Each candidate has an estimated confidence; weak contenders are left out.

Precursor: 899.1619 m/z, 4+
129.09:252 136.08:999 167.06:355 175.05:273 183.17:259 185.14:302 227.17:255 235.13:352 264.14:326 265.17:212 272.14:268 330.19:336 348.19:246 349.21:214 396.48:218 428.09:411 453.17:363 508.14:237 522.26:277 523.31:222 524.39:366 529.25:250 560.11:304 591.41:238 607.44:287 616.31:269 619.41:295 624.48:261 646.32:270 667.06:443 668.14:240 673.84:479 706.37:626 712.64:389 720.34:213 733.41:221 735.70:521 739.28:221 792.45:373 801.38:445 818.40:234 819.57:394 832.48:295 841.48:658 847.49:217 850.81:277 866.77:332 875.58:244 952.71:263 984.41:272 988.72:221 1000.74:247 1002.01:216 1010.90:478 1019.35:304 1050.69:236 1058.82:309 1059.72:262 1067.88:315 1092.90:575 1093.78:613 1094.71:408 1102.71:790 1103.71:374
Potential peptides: no confident match

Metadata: Sample origin: Mus musculus. Recorded on Orbitrap Fusion Lumos. Fragments were measured at unit resolution, so match them within 0.5 m/z.